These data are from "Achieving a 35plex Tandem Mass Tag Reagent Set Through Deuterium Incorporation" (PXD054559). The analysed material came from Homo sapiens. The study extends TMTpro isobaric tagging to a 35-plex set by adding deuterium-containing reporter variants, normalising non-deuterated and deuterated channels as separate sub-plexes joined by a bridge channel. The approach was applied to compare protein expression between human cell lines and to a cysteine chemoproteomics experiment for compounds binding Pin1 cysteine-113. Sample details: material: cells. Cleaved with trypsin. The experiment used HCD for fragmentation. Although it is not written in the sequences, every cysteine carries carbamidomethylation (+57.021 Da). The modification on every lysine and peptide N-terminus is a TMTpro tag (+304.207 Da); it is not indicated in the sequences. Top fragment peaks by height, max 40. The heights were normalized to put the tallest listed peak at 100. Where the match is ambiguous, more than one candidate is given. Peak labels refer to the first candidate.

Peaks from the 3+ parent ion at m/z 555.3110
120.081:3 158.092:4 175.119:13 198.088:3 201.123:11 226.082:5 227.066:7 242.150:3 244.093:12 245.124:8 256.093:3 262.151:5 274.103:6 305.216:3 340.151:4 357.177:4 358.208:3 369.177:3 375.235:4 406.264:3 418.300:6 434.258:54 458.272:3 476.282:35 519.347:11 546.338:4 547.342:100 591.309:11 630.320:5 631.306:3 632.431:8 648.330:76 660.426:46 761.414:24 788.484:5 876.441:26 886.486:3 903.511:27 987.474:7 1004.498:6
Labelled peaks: y1+ +R 175.12 | y2+ +S 262.15 | y3+ +L 375.24 | y4+ +T 476.28 | y5+ +D 591.31 | y6+ +G 648.33 | y7+ +I 761.41 | y8+ +D 876.44 | y9+ +Q 1004.50 | b1+ +E 434.26 | b2+ +L 547.34 | b3+ +L 660.43 | b4+ +Q 788.48 | b5+ +D 903.51 | y1-NH3+ 158.09 | y2-NH3+ 245.12 | y3-NH3+ 358.21 | y4-H2O+ 458.27 | y6-H2O+ 630.32 | y6-NH3+ 631.31 | y9-NH3+ 987.47 | b5-NH3+ 886.49 | a1+ 406.26 | a2+ 519.35 | a3+ 632.43 | LS internal 201.12 | LQ internal 242.15 | QD internal 244.09 | GDT-H2O internal 256.09 | GDT internal 274.10 | LQD internal 357.18 | intact tag 305.22
Proposed sequence: ELLQDIGDTLSR, 0.99
Molecular formula: C65[13C]7H123N17[15N]2O25
Calculated monoisotopic mass: 1662.9113 Da
Precursor error: -0.1 ppm
Intensity explained: 94%
From protein: Zinc finger protein RFP (TRIM27, P14373)
Position in protein: 246-257
Protein's organism: Homo sapiens
Stretches of unproven order: none